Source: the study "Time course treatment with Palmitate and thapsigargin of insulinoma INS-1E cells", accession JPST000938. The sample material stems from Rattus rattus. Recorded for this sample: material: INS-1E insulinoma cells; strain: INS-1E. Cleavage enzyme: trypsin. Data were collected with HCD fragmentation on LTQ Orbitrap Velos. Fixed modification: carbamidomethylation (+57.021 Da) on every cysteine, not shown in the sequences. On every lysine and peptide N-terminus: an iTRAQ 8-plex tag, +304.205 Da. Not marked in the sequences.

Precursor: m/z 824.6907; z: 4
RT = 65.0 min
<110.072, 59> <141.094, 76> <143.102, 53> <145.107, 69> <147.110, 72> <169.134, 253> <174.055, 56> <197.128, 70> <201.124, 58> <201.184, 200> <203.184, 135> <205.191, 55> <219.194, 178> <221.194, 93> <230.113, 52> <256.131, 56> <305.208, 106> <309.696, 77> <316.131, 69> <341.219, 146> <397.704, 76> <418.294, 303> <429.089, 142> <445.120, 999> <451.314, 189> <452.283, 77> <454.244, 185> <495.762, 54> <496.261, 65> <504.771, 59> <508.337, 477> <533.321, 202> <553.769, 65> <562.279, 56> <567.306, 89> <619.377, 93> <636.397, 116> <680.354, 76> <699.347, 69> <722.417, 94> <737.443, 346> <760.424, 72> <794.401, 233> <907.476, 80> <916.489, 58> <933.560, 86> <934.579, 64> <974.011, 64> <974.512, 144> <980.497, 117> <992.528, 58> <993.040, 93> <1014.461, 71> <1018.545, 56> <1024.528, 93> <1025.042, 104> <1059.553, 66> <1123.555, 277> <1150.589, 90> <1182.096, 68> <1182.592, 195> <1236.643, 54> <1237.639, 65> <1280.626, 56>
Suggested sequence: IDM[+15.9949]NLTDLLGELQRDPW[+31.9898]PVTQGK (85%)
Chemical formula: C130[13C]14H235N37[15N]2O46S; Monoisotopic mass: 3294.7380 Da; Explained intensity: 41%; Bond coverage: 14 of 22; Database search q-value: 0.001; Observed mass: 3294.734 Da; Order not fixed by the main ion series: T6-D7, G10-D15, P16-W17, P18-V19
Peaks accounted for:
451.31: y1 +K
508.34: y2 +G
636.40: y3 +Q
737.44: y4 +T
933.56: y6 +PV
974.01: y14^2
418.29: b1 +I
533.32: b2 +D
680.35: b3 +M[+15.9949]
794.40: b4 +N
907.48: b5 +L
1123.56: b7 +TD
1236.64: b8 +L
1024.53: b15^2
1182.10: b17^2 +PW[+31.9898]
619.38: y3-NH3
567.31: y7-H2O^2
1059.55: b7-CH4SO
305.21: cleaved tag
974.51: y14^2 isotope
1025.04: b15^2 isotope
1237.64: b8 isotope